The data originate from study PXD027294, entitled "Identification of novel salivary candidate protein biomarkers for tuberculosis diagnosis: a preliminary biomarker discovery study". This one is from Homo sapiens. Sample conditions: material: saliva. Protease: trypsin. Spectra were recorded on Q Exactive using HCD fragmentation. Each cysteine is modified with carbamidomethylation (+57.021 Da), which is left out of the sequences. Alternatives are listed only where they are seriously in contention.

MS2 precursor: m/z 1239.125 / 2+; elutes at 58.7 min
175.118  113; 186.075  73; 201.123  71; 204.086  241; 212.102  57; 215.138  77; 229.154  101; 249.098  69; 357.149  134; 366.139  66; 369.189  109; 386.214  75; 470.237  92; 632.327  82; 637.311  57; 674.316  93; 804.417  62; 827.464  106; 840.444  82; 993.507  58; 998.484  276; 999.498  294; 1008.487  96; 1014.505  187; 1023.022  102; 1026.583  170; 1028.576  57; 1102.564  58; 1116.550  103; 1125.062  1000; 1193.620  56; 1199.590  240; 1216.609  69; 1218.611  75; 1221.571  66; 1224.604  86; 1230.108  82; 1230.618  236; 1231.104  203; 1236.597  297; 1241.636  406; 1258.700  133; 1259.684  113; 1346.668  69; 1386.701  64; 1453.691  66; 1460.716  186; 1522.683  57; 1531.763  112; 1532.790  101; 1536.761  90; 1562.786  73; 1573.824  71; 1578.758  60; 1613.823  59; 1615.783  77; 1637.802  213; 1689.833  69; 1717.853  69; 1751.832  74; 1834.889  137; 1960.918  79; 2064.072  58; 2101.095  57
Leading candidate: LDGFPPGRPSPDNLNQICLPNR, 90%
Calculated monoisotopic mass: 2476.2281 Da
Matched intensity: 41%
Backbone bonds with an ion: 7 of 21
From protein: Extracellular matrix protein 1 (ECM1, Q16610)
Protein positions: 164-185
Species: Homo sapiens
Order not shown by the fragments: L1-D2, G3-F4, P5-R8, P9-D12, N13-L14, N15-L19, P20-N21
Fragment matches:
y1	175.118
y3	386.214
y8	1014.505
y10	1241.636
y14	1637.802
y18 2+	1023.022
y20 2+	1125.062
b12	1236.597
y3-NH3	369.189
y10-NH3	1224.604
y20-NH3 2+	1116.550
b18-H2O	1960.918
a2	201.123
prec-H2O 2+	1230.108
PN internal	212.102
NLNQ internal	470.237
prec-H2O 2+ M+1	1230.618